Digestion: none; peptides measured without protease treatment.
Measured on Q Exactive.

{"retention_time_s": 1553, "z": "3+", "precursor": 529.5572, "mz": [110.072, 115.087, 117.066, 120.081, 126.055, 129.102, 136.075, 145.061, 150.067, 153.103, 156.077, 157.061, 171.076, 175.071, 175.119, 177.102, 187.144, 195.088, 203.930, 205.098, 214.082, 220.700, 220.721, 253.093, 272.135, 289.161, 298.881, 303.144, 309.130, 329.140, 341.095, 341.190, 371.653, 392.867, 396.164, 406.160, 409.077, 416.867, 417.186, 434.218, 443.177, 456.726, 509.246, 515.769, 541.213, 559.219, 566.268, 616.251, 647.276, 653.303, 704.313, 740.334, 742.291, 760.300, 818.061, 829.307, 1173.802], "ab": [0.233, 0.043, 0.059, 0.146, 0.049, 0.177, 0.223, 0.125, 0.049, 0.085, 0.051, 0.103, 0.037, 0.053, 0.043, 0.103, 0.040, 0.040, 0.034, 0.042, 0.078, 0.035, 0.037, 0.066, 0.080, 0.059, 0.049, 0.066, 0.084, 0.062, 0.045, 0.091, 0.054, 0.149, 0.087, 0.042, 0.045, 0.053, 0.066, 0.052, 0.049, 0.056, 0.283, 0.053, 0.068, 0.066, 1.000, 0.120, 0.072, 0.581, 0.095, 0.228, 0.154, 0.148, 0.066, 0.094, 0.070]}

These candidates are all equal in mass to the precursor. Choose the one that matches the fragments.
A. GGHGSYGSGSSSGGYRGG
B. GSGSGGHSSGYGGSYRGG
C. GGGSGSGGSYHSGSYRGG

Candidate A.

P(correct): 99%
Assigned peaks: 110.072 [immonium H], 117.066 [int GS-CO], 136.075 [immonium Y], 145.061 [int GS], 157.061 [int SS-H2O], 175.071 [int SS], 195.088 [int GH], 272.135 [y3-NH3], 289.161 [y3], 309.130 [b4], 371.653 [b9-H2O^2], 396.164 [b5], 434.218 [y4-H2O], 509.246 [y5], 541.213 [b6-H2O], 559.219 [b6], 566.268 [y6], 616.251 [b7], 653.303 [y7], 740.334 [y8], 742.291 [b9-H2O], 760.300 [b9], 829.307 [b10-H2O]